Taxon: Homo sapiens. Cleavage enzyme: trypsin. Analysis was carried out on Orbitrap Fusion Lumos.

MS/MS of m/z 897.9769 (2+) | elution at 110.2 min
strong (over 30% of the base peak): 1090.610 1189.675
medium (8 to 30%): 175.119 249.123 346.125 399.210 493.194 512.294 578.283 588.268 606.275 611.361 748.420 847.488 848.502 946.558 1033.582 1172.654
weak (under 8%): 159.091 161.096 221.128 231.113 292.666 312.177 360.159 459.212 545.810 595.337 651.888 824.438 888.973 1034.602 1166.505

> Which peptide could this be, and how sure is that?
FTEDLVGSVVHVLSHR (secure)

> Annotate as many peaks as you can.
y1 +R at 175.119, y2 +H at 312.177, y3 +S at 399.210, y4 +L at 512.294, y5 +V at 611.361, y6 +H at 748.420, y7 +V at 847.488, y8 +V at 946.558, y9 +S at 1033.582, y10 +G at 1090.610, y10²⁺ at 545.810, y11 +V at 1189.675, y11²⁺ at 595.337, y12²⁺ +L at 651.888, y15²⁺ +TED at 824.438, b2 +FT at 249.123, b4 +ED at 493.194, b5 +L at 606.275, y11-NH3 at 1172.654, b2-H2O at 231.113, b3-H2O at 360.159, b5-H2O at 588.268, a2 at 221.128, a5 at 578.283, p-H2O²⁺ at 888.973, int TED at 346.125

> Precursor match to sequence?
With a calculated m/z of 897.9785, the error comes to -1.8 ppm.

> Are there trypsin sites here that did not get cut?
It has none.

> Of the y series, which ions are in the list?
y1, y2, y3, y4, y5, y6, y7, y8, y9, y10, y11, y12 and y15.